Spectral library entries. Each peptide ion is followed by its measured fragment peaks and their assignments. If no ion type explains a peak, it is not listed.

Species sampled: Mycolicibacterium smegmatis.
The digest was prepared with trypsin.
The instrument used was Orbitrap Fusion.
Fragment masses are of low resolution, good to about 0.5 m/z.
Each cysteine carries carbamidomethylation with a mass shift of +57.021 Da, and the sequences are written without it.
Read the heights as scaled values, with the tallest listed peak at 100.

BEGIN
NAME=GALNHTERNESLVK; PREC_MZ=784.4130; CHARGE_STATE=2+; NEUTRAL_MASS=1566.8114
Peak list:
129.15(19)[b2] 147.11(34)[y1] 224.18(2)[b3-H2O] 228.19(10)[y2-H2O] 242.17(7)[b3] 246.22(27)[y2] 356.19(3)[b4] 359.30(6)[y3]
446.35(10)[y4] 465.27(9)[a5] 475.40(5)[b5-H2O] 493.32(10)[b5] 561.95(28)[b10^2] 596.56(64)[b11-H2O^2] 605.48(100)[b11^2] 652.83(30)[b12-H2O^2]
662.04(60)[b12^2] 663.97(9)[y11^2] 711.53(23)[b13^2 or y12-H2O^2] 720.54(10)[y12^2] 775.82(39)[parent-H2O^2] 845.58(6)[y7] 846.47(3)[y7 isotope] 879.49(3)[b8]
974.61(7)[y8] 993.51(2)[b9] 994.52(1)[b9 isotope] 1057.57(2)[y9-H2O] 1058.59(3)[y9-NH3] 1075.64(17)[y9] 1076.62(5)[y9 isotope] 1094.59(4)[a10]
1122.57(10)[b10] 1123.63(4)[b10 isotope] 1191.53(5)[b11-H2O] 1194.71(4)[y10-H2O] 1209.62(8)[b11] 1210.58(3)[b11 isotope] 1212.68(9)[y10] 1213.68(3)[y10 isotope]
1294.71(13)[a12] 1305.64(3)[b12-NH3] 1322.74(16)[b12] 1323.72(6)[b12 isotope] 1326.72(5)[y11] 1327.73(3)[y11 isotope] 1393.81(5)[a13]
END
Match confidence: high

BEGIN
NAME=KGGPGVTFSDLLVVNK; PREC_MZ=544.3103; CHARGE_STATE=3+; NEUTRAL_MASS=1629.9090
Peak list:
120.23(58)[imm. F] 129.12(56)[y1-H2O] 147.10(39)[y1] 199.21(27)[b5^2] 215.15(19)[a3] 225.31(6)[b3-H2O] 226.16(32)[b3-NH3] 243.22(13)[b3]
244.19(28)[y2-NH3] 261.21(95)[y2] 342.31(33)[y3-H2O] 360.19(81)[y3] 361.09(17)[y3 isotope] 397.28(26)[b5] 442.27(17)[y4-NH3] 459.26(100)[y4]
460.23(23)[y4 isotope] 468.36(26)[a6] 496.34(77)[b6] 497.37(15)[b6 isotope] 569.35(15)[a7] 572.42(80)[y5] 573.36(20)[y5 isotope] 579.32(46)[b7-H2O]
580.24(13)[b7-H2O isotope] 597.36(59)[b7] 598.32(21)[b7 isotope] 685.50(31)[y6] 686.53(12)[y6 isotope] 744.48(18)[b8] 800.58(24)[y7] 801.56(8)[y7 isotope]
869.60(6)[y8-H2O] 887.56(30)[y8] 888.70(8)[y8 isotope] 928.51(12)[b10-H2O] 946.50(66)[b10] 947.60(27)[b10 isotope] 1042.65(8)[b11-NH3] 1059.54(23)[b11]
1172.63(6)[b12]
END
Match confidence: high